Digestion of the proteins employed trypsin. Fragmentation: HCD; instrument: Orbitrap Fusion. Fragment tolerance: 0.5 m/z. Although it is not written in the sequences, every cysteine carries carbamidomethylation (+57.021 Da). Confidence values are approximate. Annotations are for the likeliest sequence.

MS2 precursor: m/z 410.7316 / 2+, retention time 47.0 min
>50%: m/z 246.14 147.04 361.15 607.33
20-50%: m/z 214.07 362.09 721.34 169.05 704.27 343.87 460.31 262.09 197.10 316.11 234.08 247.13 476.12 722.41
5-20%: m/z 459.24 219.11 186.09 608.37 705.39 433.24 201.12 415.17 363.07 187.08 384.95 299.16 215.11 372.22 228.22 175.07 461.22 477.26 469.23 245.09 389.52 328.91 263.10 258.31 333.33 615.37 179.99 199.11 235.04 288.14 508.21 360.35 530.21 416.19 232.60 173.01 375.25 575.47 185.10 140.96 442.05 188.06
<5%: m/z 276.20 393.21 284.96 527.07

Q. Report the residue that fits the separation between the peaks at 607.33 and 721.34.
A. Gap 114.01: asparagine (N), residue mass 114.04.

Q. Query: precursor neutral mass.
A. The value is 819.449 Da, the product of (m/z − 1.00728) and 2.

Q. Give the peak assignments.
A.
y1 +K 147.04
y2 +V 246.14
y4 +VD 460.31
y5 +F 607.33
y6 +N 721.34
b2 +VN 214.07
y2-H2O 228.22
b2-NH3 197.10
a2 186.09
y3 or b3 361.15
y4 13C 461.22
y5 13C 608.37
y6 13C 722.41

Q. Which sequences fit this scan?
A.
#1 VNFVDVK 99%

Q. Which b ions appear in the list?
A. b2.

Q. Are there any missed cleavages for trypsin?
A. No missed cleavages.

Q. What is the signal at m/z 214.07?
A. The peak at m/z 214.07 comes from b2, that is, the first 2 residues (VN), charge 1+.

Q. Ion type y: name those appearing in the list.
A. y1, y2, y4, y5 and y6.